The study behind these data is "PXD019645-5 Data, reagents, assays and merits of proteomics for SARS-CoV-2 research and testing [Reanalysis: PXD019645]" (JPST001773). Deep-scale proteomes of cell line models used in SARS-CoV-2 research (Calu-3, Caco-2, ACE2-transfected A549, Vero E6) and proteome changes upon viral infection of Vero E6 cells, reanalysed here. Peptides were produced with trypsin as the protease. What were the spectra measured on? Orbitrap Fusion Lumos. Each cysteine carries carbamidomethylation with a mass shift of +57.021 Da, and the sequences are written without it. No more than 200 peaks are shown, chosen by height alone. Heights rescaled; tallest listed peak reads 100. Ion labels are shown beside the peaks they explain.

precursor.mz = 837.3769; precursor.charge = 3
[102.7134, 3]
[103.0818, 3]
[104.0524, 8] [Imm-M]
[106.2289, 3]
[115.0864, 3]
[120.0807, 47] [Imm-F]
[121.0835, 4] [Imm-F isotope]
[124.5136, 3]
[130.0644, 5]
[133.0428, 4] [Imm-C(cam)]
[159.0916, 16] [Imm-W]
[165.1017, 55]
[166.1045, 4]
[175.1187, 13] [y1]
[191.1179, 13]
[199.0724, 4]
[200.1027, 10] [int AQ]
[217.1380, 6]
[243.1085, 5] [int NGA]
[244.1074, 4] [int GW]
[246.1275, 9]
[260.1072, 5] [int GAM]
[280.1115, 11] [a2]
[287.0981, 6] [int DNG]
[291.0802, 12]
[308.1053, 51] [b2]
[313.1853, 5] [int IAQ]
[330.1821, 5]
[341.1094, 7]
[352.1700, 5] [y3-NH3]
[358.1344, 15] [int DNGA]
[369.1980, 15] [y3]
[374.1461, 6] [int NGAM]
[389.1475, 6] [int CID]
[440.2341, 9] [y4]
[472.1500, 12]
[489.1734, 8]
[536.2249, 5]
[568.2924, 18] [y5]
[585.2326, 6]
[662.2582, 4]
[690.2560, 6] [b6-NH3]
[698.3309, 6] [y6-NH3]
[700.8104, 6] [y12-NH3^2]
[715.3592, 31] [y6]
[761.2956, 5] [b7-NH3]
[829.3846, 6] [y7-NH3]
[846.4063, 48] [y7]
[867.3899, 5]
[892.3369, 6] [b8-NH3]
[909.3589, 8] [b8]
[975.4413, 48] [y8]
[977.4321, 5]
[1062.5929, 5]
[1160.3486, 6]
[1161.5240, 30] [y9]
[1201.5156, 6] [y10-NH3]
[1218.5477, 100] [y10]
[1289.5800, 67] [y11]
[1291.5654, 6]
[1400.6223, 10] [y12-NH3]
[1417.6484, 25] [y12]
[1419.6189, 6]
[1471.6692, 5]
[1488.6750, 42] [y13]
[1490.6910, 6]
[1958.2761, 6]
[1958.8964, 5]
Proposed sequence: FCIDNGAMIAQAGWEMFQAGHR
Conf.: 0.99
PTMs: only the fixed ones
Chemical formula: C109H160N32O31S3
Monoisotopic mass: 2509.1089 Da
Share of listed intensity explained: 76%
Backbone bonds with an ion: 14 of 21